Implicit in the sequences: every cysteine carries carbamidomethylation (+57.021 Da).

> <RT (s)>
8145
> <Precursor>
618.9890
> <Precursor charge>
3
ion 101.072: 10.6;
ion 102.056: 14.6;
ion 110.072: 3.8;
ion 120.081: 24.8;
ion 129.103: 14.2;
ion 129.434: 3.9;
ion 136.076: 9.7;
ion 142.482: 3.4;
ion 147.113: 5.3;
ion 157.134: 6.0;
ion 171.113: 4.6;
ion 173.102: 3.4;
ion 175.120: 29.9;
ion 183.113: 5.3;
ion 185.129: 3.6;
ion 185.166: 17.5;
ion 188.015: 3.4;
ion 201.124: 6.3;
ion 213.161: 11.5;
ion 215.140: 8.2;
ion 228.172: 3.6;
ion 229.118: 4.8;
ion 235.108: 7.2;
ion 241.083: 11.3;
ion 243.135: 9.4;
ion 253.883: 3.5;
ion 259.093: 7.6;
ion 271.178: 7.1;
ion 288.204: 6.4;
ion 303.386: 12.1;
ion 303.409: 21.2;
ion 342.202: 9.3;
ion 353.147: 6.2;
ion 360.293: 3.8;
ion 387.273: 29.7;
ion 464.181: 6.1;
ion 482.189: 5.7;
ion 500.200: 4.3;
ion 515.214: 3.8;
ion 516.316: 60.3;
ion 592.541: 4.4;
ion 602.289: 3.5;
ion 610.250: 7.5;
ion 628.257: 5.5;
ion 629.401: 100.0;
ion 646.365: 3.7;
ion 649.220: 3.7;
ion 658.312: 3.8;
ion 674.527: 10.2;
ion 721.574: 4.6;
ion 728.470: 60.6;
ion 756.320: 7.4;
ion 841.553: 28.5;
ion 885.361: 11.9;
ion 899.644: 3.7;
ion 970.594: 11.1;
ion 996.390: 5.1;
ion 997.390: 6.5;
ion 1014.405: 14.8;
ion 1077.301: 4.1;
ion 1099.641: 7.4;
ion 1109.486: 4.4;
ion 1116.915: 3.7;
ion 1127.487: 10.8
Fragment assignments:
| m/z | ion |
|---|---|
| 175.120 | y1 |
| 288.204 | y2 |
| 387.273 | y3 |
| 516.316 | y4 |
| 629.401 | y5 |
| 728.470 | y6 |
| 841.553 | y7 |
| 970.594 | y8 |
| 1099.641 | y9 |
| 500.200 | b5 |
| 628.257 | b7 |
| 756.320 | b8 |
| 885.361 | b9 |
| 1014.405 | b10 |
| 1127.487 | b11 |
| 271.178 | y2-NH3 |
| 353.147 | b4-H2O |
| 482.189 | b5-H2O |
| 610.250 | b7-H2O |
| 996.390 | b10-H2O |
| 1109.486 | b11-H2O |
| 185.166 | int LV-CO |
| 201.124 | int EV-CO |
| 213.161 | int LV |
| 215.140 | int EL-CO |
| 229.118 | int EV |
| 241.083 | int EE-H2O |
| 243.135 | int EL |
| 259.093 | int EE |
| 342.202 | int ELV |
| 101.072 | Q immonium |
| 102.056 | E immonium |
Call: DGPTEGAQEELVLEVLR
Assignment confidence: 0.99
Modified residues: none
Error: +4.4 ppm
Explained intensity: 72%
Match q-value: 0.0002

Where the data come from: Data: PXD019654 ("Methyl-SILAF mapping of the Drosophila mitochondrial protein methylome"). Organism: Drosophila melanogaster. Digestion protease: trypsin. Ion dissociation was performed by HCD.